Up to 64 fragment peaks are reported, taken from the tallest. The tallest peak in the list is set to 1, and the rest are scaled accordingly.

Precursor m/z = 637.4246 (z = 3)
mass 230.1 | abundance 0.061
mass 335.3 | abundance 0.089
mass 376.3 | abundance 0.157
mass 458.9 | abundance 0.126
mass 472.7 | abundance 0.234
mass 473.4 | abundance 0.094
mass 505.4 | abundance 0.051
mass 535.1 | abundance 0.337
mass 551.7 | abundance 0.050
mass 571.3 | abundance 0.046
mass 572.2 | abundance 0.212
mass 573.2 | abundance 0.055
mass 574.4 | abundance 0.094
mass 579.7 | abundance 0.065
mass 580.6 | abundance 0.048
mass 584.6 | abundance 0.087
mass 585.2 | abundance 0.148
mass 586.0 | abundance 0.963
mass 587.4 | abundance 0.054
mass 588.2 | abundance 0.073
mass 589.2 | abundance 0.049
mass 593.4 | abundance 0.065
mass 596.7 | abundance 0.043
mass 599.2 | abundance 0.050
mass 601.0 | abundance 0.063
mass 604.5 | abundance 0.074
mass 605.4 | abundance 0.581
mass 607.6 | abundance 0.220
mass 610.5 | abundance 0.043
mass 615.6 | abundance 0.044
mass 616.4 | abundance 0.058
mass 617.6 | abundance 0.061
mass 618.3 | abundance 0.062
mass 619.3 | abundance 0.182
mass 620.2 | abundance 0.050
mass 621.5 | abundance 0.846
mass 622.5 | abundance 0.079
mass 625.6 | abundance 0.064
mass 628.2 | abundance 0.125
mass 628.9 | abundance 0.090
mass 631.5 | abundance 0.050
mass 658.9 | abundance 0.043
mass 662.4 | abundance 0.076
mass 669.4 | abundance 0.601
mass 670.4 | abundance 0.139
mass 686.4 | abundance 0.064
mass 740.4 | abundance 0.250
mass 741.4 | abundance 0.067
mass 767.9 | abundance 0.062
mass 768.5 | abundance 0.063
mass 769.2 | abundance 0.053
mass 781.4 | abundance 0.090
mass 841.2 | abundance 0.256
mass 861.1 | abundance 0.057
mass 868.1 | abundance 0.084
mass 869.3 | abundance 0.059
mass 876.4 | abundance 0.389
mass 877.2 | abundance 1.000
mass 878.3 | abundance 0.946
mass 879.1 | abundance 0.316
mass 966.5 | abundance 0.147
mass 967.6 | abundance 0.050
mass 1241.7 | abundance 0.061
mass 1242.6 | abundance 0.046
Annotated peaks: y4++ (335.3), y1 (376.3), b2++ (472.7), b4++ (586.0), b1 (587.4), b5++ (621.5), y8++ (662.4), y4 (669.4), y4 13C (670.4), y5 (740.4), y5 13C (741.4), b8++ (767.9), y7 (966.5), y7 13C (967.6), b5 (1241.7), b5 13C (1242.6)
Best match: (tmt)-K(tmt)K(tmt)PEAPPVK(tmt)
Conf.: secure, 99%
Monoisotopic mass: 1909.2536 Da
Cleavages seen: 5 of 8
Precursor neutral mass: 1909.252 Da

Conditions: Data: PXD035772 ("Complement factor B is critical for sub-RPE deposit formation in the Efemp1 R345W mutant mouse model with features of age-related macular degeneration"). Sample source (organism): Mus musculus. The proteins were cleaved with trypsin. The instrument was Orbitrap Fusion Lumos, and the fragmentation method was CID. Fragments were measured at unit resolution, so match them within 0.5 m/z.